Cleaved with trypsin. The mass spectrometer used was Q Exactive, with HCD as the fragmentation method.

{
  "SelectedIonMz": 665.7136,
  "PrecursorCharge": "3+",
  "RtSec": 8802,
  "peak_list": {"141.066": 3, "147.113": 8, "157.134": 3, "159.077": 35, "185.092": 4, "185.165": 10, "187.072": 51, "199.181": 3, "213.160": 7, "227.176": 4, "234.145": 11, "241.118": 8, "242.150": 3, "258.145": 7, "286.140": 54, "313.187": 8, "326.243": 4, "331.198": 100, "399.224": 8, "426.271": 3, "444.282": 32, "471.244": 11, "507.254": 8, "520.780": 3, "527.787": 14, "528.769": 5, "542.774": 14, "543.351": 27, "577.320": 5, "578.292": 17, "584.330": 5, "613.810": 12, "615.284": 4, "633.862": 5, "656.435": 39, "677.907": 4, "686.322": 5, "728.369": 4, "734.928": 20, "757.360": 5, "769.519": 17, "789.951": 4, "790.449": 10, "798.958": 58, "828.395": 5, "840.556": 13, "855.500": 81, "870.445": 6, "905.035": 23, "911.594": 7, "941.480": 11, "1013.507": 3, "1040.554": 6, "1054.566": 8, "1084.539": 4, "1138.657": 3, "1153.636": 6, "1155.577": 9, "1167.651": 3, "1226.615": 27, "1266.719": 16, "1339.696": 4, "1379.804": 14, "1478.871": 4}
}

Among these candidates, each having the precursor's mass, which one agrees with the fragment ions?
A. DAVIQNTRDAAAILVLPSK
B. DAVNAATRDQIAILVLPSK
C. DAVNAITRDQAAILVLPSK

A, i.e. DAVIQNTRDAAAILVLPSK. Ion matches (b and y): 26 for A, 17 for B and 20 for C.

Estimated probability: 99%
Identified fragments:
y1 +K	147.113
y2 +S	234.145
y3 +P	331.198
y4 +L	444.282
y5 +V	543.351
y6 +L	656.435
y7 +I	769.519
y8 +A	840.556
y9 +A	911.594
y13^2	677.907
y14^2 +N	734.928
y15^2 +Q	798.958
y16^2 +I	855.500
y17^2 +V	905.035
b2 +DA	187.072
b3 +V	286.140
b4 +I	399.224
b9	1013.507
b9^2	507.254
b10 +A	1084.539
b10^2	542.774
b11 +A	1155.577
b11^2	578.292
b12 +A	1226.615
b12^2	613.810
b13 +I	1339.696
y3-18	313.187
y4-18	426.271
y15-18^2	789.951
y15-17^2	790.449
a2	159.077
a3	258.145
internal PS	185.092
internal VI-28	185.165
internal IL-28	199.181
internal VI	213.160
internal IL	227.176
internal IQ	242.150
internal ILV	326.243